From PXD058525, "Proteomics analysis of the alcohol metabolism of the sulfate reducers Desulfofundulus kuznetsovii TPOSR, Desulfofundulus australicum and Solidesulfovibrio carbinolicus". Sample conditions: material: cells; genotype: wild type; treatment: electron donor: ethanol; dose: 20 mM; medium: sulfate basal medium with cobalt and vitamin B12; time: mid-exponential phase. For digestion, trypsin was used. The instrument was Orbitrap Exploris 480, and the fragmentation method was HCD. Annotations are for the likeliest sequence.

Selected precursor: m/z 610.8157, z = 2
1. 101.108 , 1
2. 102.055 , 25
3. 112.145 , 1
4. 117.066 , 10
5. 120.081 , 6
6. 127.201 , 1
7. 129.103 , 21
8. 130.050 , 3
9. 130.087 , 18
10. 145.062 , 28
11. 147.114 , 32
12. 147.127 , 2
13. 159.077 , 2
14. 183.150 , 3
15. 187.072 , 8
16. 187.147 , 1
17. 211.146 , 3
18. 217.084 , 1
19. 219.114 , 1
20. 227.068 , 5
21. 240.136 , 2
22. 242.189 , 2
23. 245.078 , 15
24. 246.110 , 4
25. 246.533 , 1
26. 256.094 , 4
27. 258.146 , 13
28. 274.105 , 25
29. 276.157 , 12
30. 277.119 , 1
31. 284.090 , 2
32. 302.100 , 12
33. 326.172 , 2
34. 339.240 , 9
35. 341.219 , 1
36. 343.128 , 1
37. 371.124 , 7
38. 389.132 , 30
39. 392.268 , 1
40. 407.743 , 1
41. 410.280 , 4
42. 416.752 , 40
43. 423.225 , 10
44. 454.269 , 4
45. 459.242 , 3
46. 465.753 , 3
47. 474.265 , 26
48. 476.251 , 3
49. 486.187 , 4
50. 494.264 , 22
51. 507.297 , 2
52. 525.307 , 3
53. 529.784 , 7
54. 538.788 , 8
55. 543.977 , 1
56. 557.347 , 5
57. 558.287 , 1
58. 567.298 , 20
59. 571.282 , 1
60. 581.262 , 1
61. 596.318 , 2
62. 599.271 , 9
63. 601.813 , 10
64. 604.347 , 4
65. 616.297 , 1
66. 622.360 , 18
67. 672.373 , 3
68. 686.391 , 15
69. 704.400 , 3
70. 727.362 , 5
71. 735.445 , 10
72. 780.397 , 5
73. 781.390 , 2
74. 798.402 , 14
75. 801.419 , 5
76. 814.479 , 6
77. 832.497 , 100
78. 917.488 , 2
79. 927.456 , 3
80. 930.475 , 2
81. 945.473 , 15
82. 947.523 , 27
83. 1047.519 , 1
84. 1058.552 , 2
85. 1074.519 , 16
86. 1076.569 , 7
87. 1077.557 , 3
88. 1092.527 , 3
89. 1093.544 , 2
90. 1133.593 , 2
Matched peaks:
147.114  y1 +K
276.157  y2 +E
423.225  y3 +F
494.264  y4 +A
622.360  y5 +K
735.445  y6 +L
832.497  y7 +P
416.752  y7²⁺
947.523  y8 +D
474.265  y8²⁺
1076.569  y9 +E
538.788  y9²⁺
1133.593  y10 +G
567.298  y10²⁺
145.062  b2 +SG
274.105  b3 +E
389.132  b4 +D
486.187  b5 +P
599.271  b6 +L
727.362  b7 +K
798.402  b8 +A
945.473  b9 +F
1074.519  b10 +E
129.103  y1-H2O
130.087  y1-NH3
258.146  y2-H2O
476.251  y4-H2O
604.347  y5-H2O
814.479  y7-H2O
407.743  y7-H2O²⁺
465.753  y8-NH3²⁺
1058.552  y9-H2O
529.784  y9-H2O²⁺
256.094  b3-H2O
371.124  b4-H2O
581.262  b6-H2O
780.397  b8-H2O
927.456  b9-H2O
117.066  a2
246.110  a3
601.813  precursor-H2O²⁺
159.077  int GE-CO
183.150  int PL-CO
187.072  int GE
211.146  int PL
217.084  int ED-CO
219.114  int AF
227.068  int ED-H2O
242.189  int LK
245.078  int ED
277.119  int FE
284.090  int GED-H2O
302.100  int GED
326.172  int DPL
339.240  int PLK
410.280  int PLKA
454.269  int DPLK
557.347  int PLKAF
686.391  int PLKAFE
101.108  imm K
102.055  imm E
120.081  imm F
First choice: SGEDPLKAFEK (99%)
Modifications: none
Formula: C54H85N13O19
Precursor mass error: +6.9 ppm
Backbone bonds with an ion: 10 of 10
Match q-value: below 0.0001
Measured neutral mass: 1219.617 Da